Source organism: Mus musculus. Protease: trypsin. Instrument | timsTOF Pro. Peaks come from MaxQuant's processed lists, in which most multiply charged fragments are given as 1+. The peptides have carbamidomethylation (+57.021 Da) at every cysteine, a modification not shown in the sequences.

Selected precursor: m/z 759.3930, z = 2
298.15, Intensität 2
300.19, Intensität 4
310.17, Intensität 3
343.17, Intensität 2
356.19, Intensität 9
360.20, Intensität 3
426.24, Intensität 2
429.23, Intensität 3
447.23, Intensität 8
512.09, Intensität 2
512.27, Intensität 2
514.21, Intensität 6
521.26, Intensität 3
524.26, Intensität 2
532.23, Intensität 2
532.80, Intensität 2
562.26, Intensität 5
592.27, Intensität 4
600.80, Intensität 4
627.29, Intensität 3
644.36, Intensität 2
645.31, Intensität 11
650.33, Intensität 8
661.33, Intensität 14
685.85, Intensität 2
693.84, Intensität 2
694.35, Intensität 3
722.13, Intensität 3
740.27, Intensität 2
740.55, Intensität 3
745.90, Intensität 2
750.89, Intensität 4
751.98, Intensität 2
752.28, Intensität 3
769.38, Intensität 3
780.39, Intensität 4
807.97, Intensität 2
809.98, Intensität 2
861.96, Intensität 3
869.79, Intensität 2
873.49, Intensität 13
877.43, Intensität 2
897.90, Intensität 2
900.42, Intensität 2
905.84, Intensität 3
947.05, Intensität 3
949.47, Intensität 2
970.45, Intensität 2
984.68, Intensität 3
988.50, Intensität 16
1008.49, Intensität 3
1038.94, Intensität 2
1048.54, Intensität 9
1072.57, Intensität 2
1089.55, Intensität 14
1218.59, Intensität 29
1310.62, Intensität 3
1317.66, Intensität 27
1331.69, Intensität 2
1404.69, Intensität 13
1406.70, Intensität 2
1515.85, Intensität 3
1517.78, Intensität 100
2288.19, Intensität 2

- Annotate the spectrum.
  310.17 y2 +YK
447.23 y3 +H
562.26 y4 +D
661.33 y5 +V
873.49 y7 +IV
988.50 y8 +D
1089.55 y9 +T
1218.59 y10 +E
1317.66 y11 +V
1404.69 y12 +S
300.19 b3 +ISV
429.23 b4 +E
645.31 b6 +TD
600.80 y10-H2O(2+)
650.33 y11-H2O(2+)
693.84 y12-H2O(2+)
512.27 b5-H2O
627.29 b6-H2O
750.89 precursor-NH3(2+)
1517.78 precursor

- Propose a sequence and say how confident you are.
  {"ISVETDIVVDHYK": "99%"}

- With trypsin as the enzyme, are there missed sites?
  Zero missed sites.

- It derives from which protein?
  Heat shock protein 75 kDa, mitochondrial (Trap1, Q9CQN1), residues 550 to 562.